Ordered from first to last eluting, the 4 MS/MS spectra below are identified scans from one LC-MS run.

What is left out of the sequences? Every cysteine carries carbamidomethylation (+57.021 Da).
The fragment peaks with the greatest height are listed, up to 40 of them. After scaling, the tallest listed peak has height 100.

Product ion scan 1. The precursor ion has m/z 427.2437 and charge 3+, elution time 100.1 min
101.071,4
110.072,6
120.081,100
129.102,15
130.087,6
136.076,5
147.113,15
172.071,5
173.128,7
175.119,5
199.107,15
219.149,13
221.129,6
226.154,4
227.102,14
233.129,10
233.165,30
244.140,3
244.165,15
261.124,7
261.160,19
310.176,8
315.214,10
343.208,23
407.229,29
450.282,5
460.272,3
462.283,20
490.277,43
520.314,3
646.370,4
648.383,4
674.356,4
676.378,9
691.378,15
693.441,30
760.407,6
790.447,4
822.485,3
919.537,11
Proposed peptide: RSVFVGNLPYK (prob. 0.99)
Modifications: none
Protein: RNA-binding protein 34 (RBM34, P42696)
Peak labels:
147.113	y1
310.176	y2
407.229	y3
520.314	y4
691.378	y6
790.447	y7
244.140	b2
343.208	b3
490.277	b4
646.370	b6
760.407	b7
129.102	y1-H2O
130.087	y1-NH3
674.356	y6-NH3
315.214	a3
462.283	a4
172.071	internal GN
233.129	internal PY-CO
261.124	internal PY
120.081	imm(F)
136.076	imm(Y)

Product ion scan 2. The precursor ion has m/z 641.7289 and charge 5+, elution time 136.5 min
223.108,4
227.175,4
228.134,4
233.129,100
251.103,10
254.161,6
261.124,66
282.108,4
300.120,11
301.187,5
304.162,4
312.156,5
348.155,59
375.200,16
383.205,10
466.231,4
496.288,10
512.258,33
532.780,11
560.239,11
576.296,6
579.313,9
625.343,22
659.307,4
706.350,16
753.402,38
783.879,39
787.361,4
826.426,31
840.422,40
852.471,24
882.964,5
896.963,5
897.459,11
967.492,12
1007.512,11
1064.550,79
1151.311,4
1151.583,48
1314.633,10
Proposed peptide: RPEIPTEQSREENLIPYSPDVQIHAER as its M+1 isotope (prob. 0.90)
Modifications: none
Protein: ER membrane protein complex subunit 1 (EMC1, Q8N766)
Peak labels:
304.162	y2
375.200	y3
512.258	y4
625.343	y5
753.402	y6
852.471	y7
967.492	y8
1064.550	y9
532.780	y9++
1151.583	y10
576.296	y10++
1314.633	y11
706.350	y12++
254.161	b2
383.205	b3
496.288	b4
783.879	b13++
840.422	b14++
896.963	b15++
223.108	internal YS-CO
227.175	internal LI
228.134	internal NL
233.129	internal PY-CO
251.103	internal YS
261.124	internal PY
282.108	internal SPD-H2O
300.120	internal SPD
312.156	internal PDV
348.155	internal PYS
560.239	internal PYSPD
659.307	internal PYSPDV
897.459	b15++ M+1

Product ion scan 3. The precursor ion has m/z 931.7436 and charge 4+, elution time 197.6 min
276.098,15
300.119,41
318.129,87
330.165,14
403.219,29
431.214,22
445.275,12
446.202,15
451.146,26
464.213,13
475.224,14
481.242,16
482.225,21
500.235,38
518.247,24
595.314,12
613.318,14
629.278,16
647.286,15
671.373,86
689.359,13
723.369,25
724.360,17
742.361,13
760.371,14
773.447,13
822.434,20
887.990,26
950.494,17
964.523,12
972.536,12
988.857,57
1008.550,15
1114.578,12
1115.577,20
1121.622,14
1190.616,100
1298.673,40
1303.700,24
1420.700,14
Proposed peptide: TTDISIEPPSAQLEVQAGQVDLKLPEGHVPEGAGLK (prob. 0.90)
Modifications: none
Protein: Protein AHNAK2 (AHNAK2, Q8IVF2)
Peak labels:
445.275	y5
671.373	y7
964.523	y10
1190.616	y12
1303.700	y13
972.536	y19++
1121.622	y22++
988.857	y29+++
318.129	b3
431.214	b4
518.247	b5
760.371	b7
300.119	b3-H2O
500.235	b5-H2O
613.318	b6-H2O
742.361	b7-H2O
403.219	a4
330.165	internal TDI
481.242	internal PPSAQ

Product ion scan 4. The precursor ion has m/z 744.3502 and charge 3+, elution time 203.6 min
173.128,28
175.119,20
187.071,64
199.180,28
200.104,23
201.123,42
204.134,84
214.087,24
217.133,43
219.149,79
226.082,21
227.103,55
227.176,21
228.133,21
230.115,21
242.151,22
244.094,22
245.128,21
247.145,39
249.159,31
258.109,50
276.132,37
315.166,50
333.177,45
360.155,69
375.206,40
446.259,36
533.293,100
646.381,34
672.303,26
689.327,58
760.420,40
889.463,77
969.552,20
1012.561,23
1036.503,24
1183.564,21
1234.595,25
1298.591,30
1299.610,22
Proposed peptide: VFQAENPFDFM[Oxidation]ENISLEGK (prob. 0.99)
Modifications: oxidation on M11
Protein: Ribonucleoside-diphosphate reductase subunit M2 B (RRM2B, Q7LG56)
Peak labels:
204.134	y2
333.177	y3
446.259	y4
533.293	y5
646.381	y6
760.420	y7
889.463	y8
1036.503	y9
1183.564	y10
1298.591	y11
247.145	b2
375.206	b3
689.327	b6
315.166	y3-H2O
1234.595	y11-CH4SO
672.303	b6-NH3
219.149	a2
173.128	internal IS-CO
187.071	internal EG
200.104	internal QA
201.123	internal IS
217.133	internal PF-CO
226.082	internal EN-H2O
228.133	internal NI
244.094	internal EN
245.128	internal PF
276.132	internal FQ
360.155	internal PFD

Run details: Sampled organism(s): Homo sapiens. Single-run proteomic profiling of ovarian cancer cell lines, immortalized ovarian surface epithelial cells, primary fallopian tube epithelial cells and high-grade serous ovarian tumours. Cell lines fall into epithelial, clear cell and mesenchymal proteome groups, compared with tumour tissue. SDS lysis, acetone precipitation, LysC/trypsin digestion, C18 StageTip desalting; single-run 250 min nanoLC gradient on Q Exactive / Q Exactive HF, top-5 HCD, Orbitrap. Experimental condition: material: cell line; strain: OVKATE. Proteolysis was carried out with trypsin. The experiment used HCD for fragmentation.